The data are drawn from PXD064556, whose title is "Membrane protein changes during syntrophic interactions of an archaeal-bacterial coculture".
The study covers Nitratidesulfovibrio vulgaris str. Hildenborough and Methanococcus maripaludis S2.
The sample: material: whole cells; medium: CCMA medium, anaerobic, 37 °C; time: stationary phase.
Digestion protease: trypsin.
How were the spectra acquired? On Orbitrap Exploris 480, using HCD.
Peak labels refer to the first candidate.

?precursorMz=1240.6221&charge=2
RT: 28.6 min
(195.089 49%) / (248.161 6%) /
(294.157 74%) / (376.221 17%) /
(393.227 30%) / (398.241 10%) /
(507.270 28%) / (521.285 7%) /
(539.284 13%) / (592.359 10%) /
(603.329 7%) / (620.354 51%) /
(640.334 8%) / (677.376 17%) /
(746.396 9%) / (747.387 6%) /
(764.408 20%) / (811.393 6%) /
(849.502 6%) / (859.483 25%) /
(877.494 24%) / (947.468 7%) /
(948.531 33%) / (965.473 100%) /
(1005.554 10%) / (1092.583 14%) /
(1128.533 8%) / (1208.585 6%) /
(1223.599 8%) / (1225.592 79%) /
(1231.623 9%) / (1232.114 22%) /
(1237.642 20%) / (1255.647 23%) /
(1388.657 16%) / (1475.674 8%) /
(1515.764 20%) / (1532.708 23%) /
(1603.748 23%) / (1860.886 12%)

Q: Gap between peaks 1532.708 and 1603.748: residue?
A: The gap is 71.040, which matches alanine (A), residue mass 71.037.

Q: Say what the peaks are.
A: [(965.473, "y10"), (1225.592, "y12"), (294.157, "b3"), (620.354, "b6"), (195.089, "b2"), (948.531, "b10"), (393.227, "b4"), (507.270, "b5"), (859.483, "b9-H2O"), (877.494, "b9"), (1532.708, "y15"), (1255.647, "b13"), (1603.748, "y16"), (1232.114, "p-NH3++"), (1237.642, "b13-H2O"), (764.408, "b8"), (1515.764, "b15"), (376.221, "y4"), (677.376, "b7"), (1388.657, "y13"), (1092.583, "b12"), (539.284, "y5"), (1860.886, "y19"), (592.359, "a6"), (1005.554, "b11"), (746.396, "b8-H2O"), (1231.623, "p-H2O++"), (640.334, "y6"), (1475.674, "y14"), (1128.533, "y11"), (947.468, "y10-H2O"), (603.329, "b6-NH3"), (248.161, "y2"), (849.502, "a9"), (811.393, "y8"), (747.387, "b8-NH3")]

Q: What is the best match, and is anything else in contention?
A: GHVVNLGSIAGSYPYPGGNTYGATK (confidence 99%)